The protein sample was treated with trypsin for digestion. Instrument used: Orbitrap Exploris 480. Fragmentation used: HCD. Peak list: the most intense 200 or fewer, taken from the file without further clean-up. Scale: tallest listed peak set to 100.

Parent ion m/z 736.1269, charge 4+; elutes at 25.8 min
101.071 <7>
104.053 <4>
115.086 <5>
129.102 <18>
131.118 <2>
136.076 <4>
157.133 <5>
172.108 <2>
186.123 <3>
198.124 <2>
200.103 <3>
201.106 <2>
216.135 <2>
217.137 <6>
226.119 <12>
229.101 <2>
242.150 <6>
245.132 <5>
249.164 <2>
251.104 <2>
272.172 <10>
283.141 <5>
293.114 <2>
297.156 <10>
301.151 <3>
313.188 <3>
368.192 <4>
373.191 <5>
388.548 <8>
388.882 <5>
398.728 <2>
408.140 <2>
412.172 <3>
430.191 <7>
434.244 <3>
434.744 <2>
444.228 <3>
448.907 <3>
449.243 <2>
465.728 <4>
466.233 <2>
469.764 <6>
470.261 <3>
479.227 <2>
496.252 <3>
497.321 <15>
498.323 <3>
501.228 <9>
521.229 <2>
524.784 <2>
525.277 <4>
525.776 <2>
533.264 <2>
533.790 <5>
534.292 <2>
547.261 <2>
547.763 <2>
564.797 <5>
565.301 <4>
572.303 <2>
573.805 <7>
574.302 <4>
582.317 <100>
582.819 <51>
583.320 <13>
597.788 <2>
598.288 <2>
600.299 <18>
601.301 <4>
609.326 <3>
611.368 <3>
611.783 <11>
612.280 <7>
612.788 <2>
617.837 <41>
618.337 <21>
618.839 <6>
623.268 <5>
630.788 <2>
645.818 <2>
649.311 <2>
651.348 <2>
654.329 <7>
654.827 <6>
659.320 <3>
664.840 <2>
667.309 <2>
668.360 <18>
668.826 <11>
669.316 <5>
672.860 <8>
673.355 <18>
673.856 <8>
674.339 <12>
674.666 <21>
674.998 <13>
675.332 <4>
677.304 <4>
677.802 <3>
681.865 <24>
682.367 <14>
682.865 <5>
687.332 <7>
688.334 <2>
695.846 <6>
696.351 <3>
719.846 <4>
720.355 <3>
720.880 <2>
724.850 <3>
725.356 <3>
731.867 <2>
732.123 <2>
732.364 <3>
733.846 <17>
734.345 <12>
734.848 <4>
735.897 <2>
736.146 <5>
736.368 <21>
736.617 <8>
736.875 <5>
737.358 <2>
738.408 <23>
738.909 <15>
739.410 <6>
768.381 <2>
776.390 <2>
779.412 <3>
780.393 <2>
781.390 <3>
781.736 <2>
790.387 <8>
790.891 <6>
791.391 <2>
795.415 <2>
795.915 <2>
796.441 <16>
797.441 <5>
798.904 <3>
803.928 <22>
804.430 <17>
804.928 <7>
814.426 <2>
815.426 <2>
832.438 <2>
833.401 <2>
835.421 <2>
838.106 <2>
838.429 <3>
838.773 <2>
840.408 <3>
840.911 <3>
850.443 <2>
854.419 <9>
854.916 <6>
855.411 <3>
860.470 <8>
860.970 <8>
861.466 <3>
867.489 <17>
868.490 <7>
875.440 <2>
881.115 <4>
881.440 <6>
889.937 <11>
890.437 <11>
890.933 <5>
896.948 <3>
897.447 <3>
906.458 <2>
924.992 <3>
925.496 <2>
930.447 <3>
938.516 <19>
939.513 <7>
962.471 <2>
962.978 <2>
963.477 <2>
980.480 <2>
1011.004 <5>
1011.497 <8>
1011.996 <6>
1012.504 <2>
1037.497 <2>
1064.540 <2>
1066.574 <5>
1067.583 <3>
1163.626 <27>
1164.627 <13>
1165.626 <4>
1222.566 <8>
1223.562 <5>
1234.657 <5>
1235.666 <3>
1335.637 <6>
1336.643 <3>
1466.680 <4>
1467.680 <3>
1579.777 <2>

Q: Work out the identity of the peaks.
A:
272.172  y2 +PR
497.321  y4 +PK
249.164  y4^2
611.368  y5 +N
796.441  y7 +QG
398.728  y7^2
867.489  y8 +A
434.244  y8^2
938.516  y9 +A
469.764  y9^2
1066.574  y10 +Q
533.790  y10^2
1163.626  y11 +P
582.317  y11^2
388.548  y11^3
1234.657  y12 +A
617.837  y12^2
681.865  y13^2 +Q
738.408  y14^2 +L
803.928  y15^2 +M
860.470  y16^2 +I
924.992  y17^2 +E
814.426  y22^3
838.106  y23^3 +A
881.115  y24^3 +E
301.151  b3 +DGK
430.191  b4 +E
501.228  b5 +A
600.299  b6 +V
687.332  b7 +S
930.447  b9 +KD
465.728  b9^2
547.261  b10^2 +Y
1222.566  b11 +E
611.783  b11^2
1335.637  b12 +I
1466.680  b13 +M
733.846  b13^2
1579.777  b14 +L
790.387  b14^2
854.419  b15^2 +Q
889.937  b16^2 +A
779.412  y7-NH3
525.277  y10-NH3^2
573.805  y11-NH3^2
609.326  y12-NH3^2
673.355  y13-NH3^2
795.415  y15-NH3^2
283.141  b3-H2O
669.316  b7-H2O
659.320  b12-H2O^2
572.303  a6
731.867  prec-NH3^4
172.108  int(QA-CO)
186.123  int(GK)
198.124  int(PQ-CO)
200.103  int(QA)
216.135  int(SK)
217.137  int(IM-CO)
226.119  int(PQ)
242.150  int(LQ)
245.132  int(IM)
293.114  int(YE)
297.156  int(QAP)
313.188  int(LQA)
368.192  int(APQA)
373.191  int(MLQ)
408.140  int(DYE)
444.228  int(MLQA)
496.252  int(PQAAQ)
101.071  immonium Q
104.053  immonium M
136.076  immonium Y
388.882  y11^3 iso1
434.744  y8^2 iso1
466.233  b9^2 iso1
470.261  y9^2 iso1
498.323  y4 iso1
525.776  y10-NH3^2 iso1
534.292  y10^2 iso1
547.763  b10^2 iso1
574.302  y11-NH3^2 iso1
582.819  y11^2 iso1
583.320  y11^2 iso2
601.301  b6 iso1
612.280  b11^2 iso1
618.337  y12^2 iso1
618.839  y12^2 iso2
673.856  y13-NH3^2 iso1
682.367  y13^2 iso1
682.865  y13^2 iso2
688.334  b7 iso1
732.123  prec-NH3^4 iso1
734.345  b13^2 iso1
734.848  b13^2 iso2
738.909  y14^2 iso1
739.410  y14^2 iso2
790.891  b14^2 iso1
791.391  b14^2 iso2
795.915  y15-NH3^2 iso1
797.441  y7 iso1
804.430  y15^2 iso1
804.928  y15^2 iso2
854.916  b15^2 iso1
855.411  b15^2 iso2
860.970  y16^2 iso1
861.466  y16^2 iso2
868.490  y8 iso1
890.437  b16^2 iso1
890.933  b16^2 iso2
925.496  y17^2 iso1
939.513  y9 iso1
1067.583  y10 iso1
1164.627  y11 iso1
1165.626  y11 iso2
1223.562  b11 iso1
1235.666  y12 iso1
1336.643  b12 iso1
1467.680  b13 iso1

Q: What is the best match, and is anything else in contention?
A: DGKEAVSKDYEIMLQAPQAAQGNPKPR
ID confidence: 0.99